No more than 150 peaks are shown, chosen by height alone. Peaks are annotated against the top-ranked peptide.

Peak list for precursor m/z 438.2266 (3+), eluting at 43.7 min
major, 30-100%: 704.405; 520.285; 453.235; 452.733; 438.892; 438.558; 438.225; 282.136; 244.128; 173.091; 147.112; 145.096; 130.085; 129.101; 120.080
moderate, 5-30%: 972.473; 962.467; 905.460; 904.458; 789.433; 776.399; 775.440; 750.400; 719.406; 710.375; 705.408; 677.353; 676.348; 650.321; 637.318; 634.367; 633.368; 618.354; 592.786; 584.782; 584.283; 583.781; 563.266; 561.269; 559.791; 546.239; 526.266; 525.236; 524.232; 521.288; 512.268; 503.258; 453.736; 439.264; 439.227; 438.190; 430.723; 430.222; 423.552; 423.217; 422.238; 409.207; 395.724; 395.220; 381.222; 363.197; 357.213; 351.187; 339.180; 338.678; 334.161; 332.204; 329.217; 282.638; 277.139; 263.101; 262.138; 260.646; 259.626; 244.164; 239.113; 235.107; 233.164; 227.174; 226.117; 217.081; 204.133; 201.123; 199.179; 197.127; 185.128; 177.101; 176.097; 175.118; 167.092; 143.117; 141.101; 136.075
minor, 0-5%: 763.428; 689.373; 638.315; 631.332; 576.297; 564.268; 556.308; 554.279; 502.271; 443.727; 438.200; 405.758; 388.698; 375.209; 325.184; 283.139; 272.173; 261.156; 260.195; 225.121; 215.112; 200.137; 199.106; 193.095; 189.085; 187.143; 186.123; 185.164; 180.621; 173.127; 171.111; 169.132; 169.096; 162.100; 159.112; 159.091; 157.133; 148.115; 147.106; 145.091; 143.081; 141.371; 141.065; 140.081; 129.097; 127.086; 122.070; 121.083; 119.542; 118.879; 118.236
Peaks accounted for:
y1+ +K: 147.112
y2+ +D: 262.138
y3+ +F: 409.207
y4+ +D: 524.232
y5+ +I: 637.318
y6+ +L: 750.400
y9++ +RPD: 559.791
b2+ +[Carbamidomethyl]-HR: 351.187
b2++: 176.097
b4+ +PD: 563.266
b4++: 282.136
b5+ +L: 676.348
b5++: 338.678
b6+ +I: 789.433
b6++: 395.220
b7+ +D: 904.458
b7++: 452.733
b8++ +F: 526.266
b9++ +D: 583.781
y1-H2O+: 129.101
y1-NH3+: 130.085
y2-H2O+: 244.128
b2-NH3+: 334.161
b4-NH3+: 546.239
b7-H2O++: 443.727
a1+: 167.092
prec+++: 438.225
int LI-CO: 199.179
int LI: 227.174
int DF-CO: 235.107
int DF: 263.101
int PDLID: 554.279
immonium F: 120.080
immonium F M+1: 121.083
y1+ M+1: 148.115
b4++ M+1: 282.638
b4++ M+2: 283.139
b5++ M+1: 339.180
b6++ M+1: 395.724
prec+++ M+1: 438.558
prec+++ M+2: 438.892
prec+++ M+3: 439.227
b7++ M+1: 453.235
b7++ M+2: 453.736
y4+ M+1: 525.236
b4+ M+1: 564.268
b9++ M+1: 584.283
b9++ M+2: 584.782
y5+ M+1: 638.315
b5+ M+1: 677.353
b7+ M+1: 905.460
Leading candidate: [Carbamidomethyl]-HRPDLIDFDK, weak; alternatively H[Carbamidomethyl]RPDLIDFDK, very weak
Too few site-determining ions to place the modification firmly.
Measured neutral mass: 1311.658 Da

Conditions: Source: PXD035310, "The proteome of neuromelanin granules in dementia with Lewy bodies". This sample is of Homo sapiens origin. Digestion of the proteins employed trypsin. Data were collected with HCD fragmentation on Orbitrap Fusion Lumos.